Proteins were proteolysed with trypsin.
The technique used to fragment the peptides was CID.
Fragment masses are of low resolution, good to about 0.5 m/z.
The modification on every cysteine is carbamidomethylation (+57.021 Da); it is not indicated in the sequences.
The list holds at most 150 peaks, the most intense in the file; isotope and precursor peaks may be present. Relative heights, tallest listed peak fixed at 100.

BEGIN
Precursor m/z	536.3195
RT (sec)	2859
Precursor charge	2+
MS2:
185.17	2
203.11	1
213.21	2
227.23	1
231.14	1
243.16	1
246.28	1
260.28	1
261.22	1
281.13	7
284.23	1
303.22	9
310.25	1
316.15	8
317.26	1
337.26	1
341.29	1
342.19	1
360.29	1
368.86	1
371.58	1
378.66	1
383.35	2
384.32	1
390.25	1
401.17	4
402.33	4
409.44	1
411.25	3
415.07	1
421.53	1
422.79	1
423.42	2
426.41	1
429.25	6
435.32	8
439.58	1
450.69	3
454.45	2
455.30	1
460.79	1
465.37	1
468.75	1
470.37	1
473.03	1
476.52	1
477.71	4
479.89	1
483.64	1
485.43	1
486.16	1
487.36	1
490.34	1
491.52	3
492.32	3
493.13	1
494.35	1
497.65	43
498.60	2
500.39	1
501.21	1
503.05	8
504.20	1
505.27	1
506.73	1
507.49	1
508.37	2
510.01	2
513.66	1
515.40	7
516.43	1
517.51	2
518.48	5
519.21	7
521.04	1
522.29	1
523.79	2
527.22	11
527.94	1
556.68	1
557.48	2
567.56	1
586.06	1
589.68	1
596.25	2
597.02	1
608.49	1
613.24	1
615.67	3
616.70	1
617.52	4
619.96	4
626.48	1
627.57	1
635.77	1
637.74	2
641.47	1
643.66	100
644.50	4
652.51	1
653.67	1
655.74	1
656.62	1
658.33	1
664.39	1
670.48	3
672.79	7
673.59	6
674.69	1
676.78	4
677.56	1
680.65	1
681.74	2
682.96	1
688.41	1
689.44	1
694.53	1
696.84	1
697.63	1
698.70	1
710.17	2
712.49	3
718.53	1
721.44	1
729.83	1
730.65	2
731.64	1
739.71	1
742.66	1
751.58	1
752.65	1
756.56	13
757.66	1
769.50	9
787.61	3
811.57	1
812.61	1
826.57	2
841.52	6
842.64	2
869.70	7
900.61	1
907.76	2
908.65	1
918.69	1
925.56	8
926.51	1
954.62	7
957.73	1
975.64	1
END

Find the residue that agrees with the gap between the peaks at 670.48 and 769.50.
The gap amounts to 99.02; the matching residue is valine (V) at residue mass 99.07.

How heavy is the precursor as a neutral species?
Using (m/z − 1.00728) × 2, the mass is 1070.624 Da.

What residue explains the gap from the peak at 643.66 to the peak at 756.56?
They sit 112.90 apart, and that matches leucine or isoleucine (L/I) (residue mass 113.08).

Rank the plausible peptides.
SDLLQIVGVK
Chance of being right: 90%

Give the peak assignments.
* 303.22 = y3
* 402.33 = y4
* 515.40 = y5
* 643.66 = y6
* 756.56 = y7
* 869.70 = y8
* 435.32 = y8^2
* 316.15 = b3
* 429.25 = b4
* 670.48 = b6
* 769.50 = b7
* 925.56 = b9
* 411.25 = b4-H2O
* 527.22 = parent-H2O^2
* 516.43 = y5 iso1
* 644.50 = y6 iso1
* 757.66 = y7 iso1
* 926.51 = b9 iso1

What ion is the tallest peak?
The signal at m/z 643.66 is annotated y6: the last 6 residues (QIVGVK), charge 1+.